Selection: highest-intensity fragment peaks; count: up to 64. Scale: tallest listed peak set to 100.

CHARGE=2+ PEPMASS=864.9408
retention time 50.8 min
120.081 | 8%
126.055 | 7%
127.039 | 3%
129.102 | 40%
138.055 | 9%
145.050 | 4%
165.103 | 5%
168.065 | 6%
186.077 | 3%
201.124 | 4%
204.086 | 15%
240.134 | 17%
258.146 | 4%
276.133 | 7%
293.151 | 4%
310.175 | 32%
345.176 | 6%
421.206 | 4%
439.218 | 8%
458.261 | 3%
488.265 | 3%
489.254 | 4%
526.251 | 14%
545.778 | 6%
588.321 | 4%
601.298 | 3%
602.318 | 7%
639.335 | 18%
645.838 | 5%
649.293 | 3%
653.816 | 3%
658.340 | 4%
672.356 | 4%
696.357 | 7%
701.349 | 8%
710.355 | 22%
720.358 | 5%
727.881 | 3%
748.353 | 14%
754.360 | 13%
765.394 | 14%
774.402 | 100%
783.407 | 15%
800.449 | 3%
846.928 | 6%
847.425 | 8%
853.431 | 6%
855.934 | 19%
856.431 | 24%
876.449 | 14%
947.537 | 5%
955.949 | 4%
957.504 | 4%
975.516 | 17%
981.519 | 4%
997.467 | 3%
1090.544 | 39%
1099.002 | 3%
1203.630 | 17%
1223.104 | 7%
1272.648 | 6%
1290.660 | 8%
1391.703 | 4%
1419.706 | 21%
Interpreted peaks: y2+ 310.175, y3+ 439.218, y4+ 526.251, y5+ 639.335, y6+ 754.360, y7+ 853.431, y8+ 981.519, b2+ 276.133, b4+ 489.254, b5+ 649.293, b6+ 748.353, b7+ 876.449, b8+ 975.516, b8++ 488.265, b9+ 1090.544, b9++ 545.778, b10+ 1203.630, b10++ 602.318, b11+ 1290.660, b11++ 645.838, b12+ 1419.706, b12++ 710.355, b13++ 774.402, y2-NH3+ 293.151, y3-H2O+ 421.206, b8-H2O+ 957.504, b11-H2O+ 1272.648, b12-H2O++ 701.349, b13-H2O++ 765.394, a6+ 720.358, a12+ 1391.703, parent-H2O++ 855.934, parent-NH3++ 856.431, int. LS 201.124, int. EK-H2O 240.134, int. EK 258.146, int. SEK 345.176, int. LSEK 458.261, immonium F 120.081
Best match: FQGRC[+57.0215]VKVDLSEKY (confidence 0.99)
Modified residues: carbamidomethylation on C5
Elemental formula: C76H121N21O23S
Calculated mass: 1727.8665 Da
Mass error: +0.3 ppm
Cleavages seen: 11 of 13
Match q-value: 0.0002
Order not shown by the fragments: F1-Q2, G3-R4

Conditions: Source organism: Homo sapiens. The protease used was chymotrypsin. Recorded with HCD fragmentation (instrument: Q Exactive Plus).